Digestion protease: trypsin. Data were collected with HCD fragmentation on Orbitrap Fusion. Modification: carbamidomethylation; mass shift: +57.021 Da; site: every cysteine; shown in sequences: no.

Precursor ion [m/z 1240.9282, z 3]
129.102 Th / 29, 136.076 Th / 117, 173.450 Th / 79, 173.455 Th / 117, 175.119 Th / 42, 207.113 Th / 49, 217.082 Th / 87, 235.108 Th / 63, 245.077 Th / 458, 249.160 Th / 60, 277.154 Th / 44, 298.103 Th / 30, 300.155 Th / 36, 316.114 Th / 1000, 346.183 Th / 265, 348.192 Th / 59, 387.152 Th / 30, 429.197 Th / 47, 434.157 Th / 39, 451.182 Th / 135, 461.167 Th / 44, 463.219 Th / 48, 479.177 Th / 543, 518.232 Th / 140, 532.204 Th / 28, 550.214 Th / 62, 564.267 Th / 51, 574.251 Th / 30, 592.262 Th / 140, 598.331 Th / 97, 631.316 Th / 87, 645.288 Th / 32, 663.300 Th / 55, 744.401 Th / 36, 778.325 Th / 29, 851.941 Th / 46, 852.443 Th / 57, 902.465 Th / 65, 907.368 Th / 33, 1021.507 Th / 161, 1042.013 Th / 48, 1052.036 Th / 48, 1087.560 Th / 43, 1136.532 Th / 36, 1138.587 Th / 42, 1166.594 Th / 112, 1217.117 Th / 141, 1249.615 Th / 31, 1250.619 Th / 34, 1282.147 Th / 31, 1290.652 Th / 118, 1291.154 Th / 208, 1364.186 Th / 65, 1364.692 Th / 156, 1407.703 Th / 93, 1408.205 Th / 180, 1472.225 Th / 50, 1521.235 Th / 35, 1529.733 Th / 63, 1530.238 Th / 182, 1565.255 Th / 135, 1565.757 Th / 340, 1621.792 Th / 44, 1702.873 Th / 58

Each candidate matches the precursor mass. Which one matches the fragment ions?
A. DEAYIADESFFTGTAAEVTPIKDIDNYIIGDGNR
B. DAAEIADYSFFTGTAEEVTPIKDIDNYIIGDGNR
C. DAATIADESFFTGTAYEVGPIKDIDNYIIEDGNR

Result: A, DEAYIADESFFTGTAAEVTPIKDIDNYIIGDGNR.

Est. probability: 0.99
Peak assignments:
136.076 imm(Y)
175.119 y1
207.113 int. AY-28
217.082 a2
235.108 int. AY
245.077 b2
249.160 int. YI-28
277.154 int. YI
298.103 b3-18
300.155 int. IAD
316.114 b3
346.183 y3
348.192 int. AYI
429.197 int. IADE
451.182 a4
461.167 b4-18
463.219 int. YIAD
479.177 b4
518.232 y5
564.267 a5
574.251 b5-18
592.262 b5
631.316 y6
645.288 b6-18
663.300 b6
744.401 y7
778.325 b7
851.941 y15(2+)
852.443 y15(2+)+i
902.465 y16(2+)
907.368 b8
1021.507 y9
1052.036 y19(2+)
1087.560 y20(2+)
1136.532 y10
1166.594 y22(2+)
1217.117 y23(2+)
1249.615 y11
1250.619 y11+i
1282.147 y24-17(2+)
1290.652 y24(2+)
1291.154 y24(2+)+i
1364.186 y25(2+)
1364.692 y25(2+)+i
1407.703 y26(2+)
1408.205 y26(2+)+i
1472.225 y27(2+)
1521.235 y28-17(2+)
1529.733 y28(2+)
1530.238 y28(2+)+i
1565.255 y29(2+)
1565.757 y29(2+)+i
1621.792 y30(2+)
1702.873 y15